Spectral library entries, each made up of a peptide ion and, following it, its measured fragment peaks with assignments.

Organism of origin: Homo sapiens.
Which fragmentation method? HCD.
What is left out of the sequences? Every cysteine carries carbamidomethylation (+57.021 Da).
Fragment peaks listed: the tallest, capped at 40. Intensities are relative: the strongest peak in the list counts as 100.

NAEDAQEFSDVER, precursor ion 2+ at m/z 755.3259
101.072 (22) "immonium Q"
102.056 (38) "immonium E"
110.072 (39)
113.071 (19)
115.087 (26)
120.081 (38) "immonium F"
129.102 (83)
136.076 (50)
141.066 (33)
147.113 (16)
155.081 (20)
158.092 (100) "a2"
159.076 (20)
169.061 (25) "b2-NH3"
175.119 (69) "y1"
186.087 (88) "b2"
199.108 (19)
200.103 (21) "internal-AQ"
221.128 (43)
226.118 (20)
227.102 (19)
256.093 (18)
297.120 (15) "b3-H2O"
298.103 (29) "b3-NH3"
298.140 (15)
304.161 (15) "y2"
315.130 (42) "b3"
403.230 (64) "y3"
518.259 (18) "y4"
605.288 (52) "y5"
723.936 (29)
752.356 (75) "y6"
863.389 (17) "y7-H2O"
881.400 (69) "y7"
992.435 (29) "y8-NH3"
993.427 (15)
1009.459 (52) "y8"
1080.495 (49) "y9"
1195.524 (52) "y10"
1324.564 (23) "y11"
ID confidence: 99%

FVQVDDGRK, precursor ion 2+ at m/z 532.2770
120.080 (82) "immonium F"
129.102 (7) "y1-H2O"
147.043 (22)
175.118 (8)
177.101 (13)
182.128 (10)
183.112 (16)
200.138 (9) "internal-VQ-CO"
205.096 (8)
211.106 (10)
218.117 (7)
219.148 (100) "a2"
228.133 (21) "internal-VQ"
232.139 (31)
247.142 (23) "b2"
304.164 (8)
336.157 (11)
347.166 (14)
360.233 (58) "y3"
372.187 (10)
375.201 (18) "b3"
391.201 (7)
400.206 (37) "y7-H2O^2+"
400.698 (52) "y7-NH3^2+"
409.210 (7) "y7^2+"
440.175 (6)
457.245 (7) "b4-NH3"
458.743 (8) "y8^2+"
462.191 (14)
475.260 (42) "y4"
561.260 (16)
572.276 (10)
590.286 (48) "y5"
671.325 (11)
672.291 (14)
689.353 (64) "y6"
782.384 (6)
799.402 (23) "y7-H2O"
800.390 (31) "y7-NH3"
817.411 (48) "y7"
ID confidence: 99%